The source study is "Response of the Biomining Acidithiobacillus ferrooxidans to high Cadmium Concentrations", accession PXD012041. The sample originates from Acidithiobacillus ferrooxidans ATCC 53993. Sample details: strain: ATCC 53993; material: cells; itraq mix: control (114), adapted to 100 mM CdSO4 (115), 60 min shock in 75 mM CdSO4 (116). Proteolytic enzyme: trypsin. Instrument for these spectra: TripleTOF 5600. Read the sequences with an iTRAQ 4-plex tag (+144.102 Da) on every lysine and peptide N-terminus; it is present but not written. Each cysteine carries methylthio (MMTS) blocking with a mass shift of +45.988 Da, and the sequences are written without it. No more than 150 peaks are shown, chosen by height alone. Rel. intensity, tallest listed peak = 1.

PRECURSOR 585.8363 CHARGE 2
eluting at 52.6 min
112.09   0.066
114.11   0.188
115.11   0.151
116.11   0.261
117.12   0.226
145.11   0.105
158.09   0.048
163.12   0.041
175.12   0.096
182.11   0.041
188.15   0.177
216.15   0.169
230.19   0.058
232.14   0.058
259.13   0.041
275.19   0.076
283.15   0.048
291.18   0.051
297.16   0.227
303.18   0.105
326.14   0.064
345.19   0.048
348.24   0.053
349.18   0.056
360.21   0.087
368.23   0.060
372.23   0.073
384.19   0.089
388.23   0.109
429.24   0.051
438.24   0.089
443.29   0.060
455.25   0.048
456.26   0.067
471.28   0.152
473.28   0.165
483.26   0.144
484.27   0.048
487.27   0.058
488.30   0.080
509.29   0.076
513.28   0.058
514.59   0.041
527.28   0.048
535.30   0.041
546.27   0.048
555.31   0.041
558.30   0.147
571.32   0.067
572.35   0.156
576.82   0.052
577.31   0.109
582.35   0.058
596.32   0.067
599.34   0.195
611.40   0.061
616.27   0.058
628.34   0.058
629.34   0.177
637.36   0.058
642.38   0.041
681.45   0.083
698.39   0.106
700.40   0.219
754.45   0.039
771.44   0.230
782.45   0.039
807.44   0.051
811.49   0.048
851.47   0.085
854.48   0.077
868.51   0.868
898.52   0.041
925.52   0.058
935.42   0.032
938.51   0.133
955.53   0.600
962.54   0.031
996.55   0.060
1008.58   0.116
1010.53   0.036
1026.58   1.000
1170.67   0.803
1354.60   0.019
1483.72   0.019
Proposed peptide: ASPAQVLQGR
Probability correct: 0.99
Modified residues: only the fixed ones
Matched intensity: 56%
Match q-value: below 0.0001
Interpreted peaks:
868.51: y8
1170.67: parent
955.53: y9
116.11: reporter
771.44: y7
297.16: PAQ internal
117.12: reporter
700.40: y6
599.34: b5
114.11: reporter
188.15: a1
216.15: b1
473.28: y4
572.35: y5
471.28: b4
115.11: reporter
938.51: y9-NH3
698.39: b6
303.18: b2
175.12: y1
851.47: y8-NH3
275.19: a2
372.23: a3
456.26: y4-NH3
996.55: b9
637.36: PAQVLQ internal
232.14: y2
576.82: parent-H2O(2+)
811.49: b7